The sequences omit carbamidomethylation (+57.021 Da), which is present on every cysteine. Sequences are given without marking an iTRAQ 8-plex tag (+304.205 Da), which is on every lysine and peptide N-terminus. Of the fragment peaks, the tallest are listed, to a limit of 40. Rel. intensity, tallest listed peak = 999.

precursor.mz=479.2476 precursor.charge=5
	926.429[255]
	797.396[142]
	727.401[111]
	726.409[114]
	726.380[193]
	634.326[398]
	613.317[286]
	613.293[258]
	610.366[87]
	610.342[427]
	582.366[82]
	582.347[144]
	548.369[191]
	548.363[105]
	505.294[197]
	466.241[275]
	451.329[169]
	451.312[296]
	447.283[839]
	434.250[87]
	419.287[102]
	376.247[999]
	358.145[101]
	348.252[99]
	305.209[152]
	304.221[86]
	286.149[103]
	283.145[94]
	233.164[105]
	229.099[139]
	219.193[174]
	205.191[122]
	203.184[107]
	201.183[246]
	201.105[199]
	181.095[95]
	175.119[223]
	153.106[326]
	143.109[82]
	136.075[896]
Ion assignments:
* 376.247 = b1
* 136.075 = immonium Y
* 634.326 = b3
* 451.312 = y1
* 926.429 = b5
* 505.294 = b2
* 548.369 = y2
* 305.209 = tag ion
* 797.396 = b4
* 348.252 = a1
Peptide matches:
1) AEEYEFLTPMEEAPK, high
Mods: only the fixed ones | Calculated monoisotopic mass: 2391.2129 Da | Precursor mass error: -4.7 ppm | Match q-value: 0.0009 | Species: Felis catus

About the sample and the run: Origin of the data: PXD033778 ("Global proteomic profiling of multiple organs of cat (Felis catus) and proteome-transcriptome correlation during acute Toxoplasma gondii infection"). The sample analysed here came from Felis catus. Recorded for this sample: time: 7 days post-infection. Protein digestion was performed with trypsin. Analysis was carried out on TripleTOF 5600.